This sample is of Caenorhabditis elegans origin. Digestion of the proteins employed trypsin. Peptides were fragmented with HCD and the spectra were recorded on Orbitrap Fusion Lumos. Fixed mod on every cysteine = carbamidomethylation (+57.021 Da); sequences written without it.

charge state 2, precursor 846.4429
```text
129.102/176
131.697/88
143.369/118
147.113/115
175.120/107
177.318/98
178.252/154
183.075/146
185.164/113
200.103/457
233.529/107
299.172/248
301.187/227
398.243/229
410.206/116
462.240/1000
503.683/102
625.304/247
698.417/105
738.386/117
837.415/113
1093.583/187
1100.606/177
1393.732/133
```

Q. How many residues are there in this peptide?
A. Residue count: 15.

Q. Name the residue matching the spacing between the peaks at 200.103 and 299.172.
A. Peak-to-peak difference 99.069; matches valine (V), residue mass 99.068.

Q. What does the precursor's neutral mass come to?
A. Neutral mass = 2 × (m/z − 1.00728) = 1690.871 Da.

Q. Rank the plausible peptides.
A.
1. AQVQTAIQNLYPM(+15.99)AK, probability 99%

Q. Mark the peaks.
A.
147.11  y1 +K
462.24  y4 +PM(+15.99)A
625.30  y5 +Y
738.39  y6 +L
1093.58  y9 +IQN
1393.73  y12 +QTA
200.10  b2 +AQ
299.17  b3 +V
129.10  y1-H2O
301.19  y3-CH4SO
398.24  y4-CH4SO
1100.61  y10-CH4SO
183.08  b2-NH3
410.21  b4-NH3

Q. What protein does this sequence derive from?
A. P-type domain-containing protein (aagr-2, Q21750), residues 397 to 411.

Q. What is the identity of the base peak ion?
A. Ion y4 is the peak at m/z 462.240: the last 4 residues (PMAK), charge 1+.

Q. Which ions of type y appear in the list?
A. y1, y4, y5, y6, y9 and y12.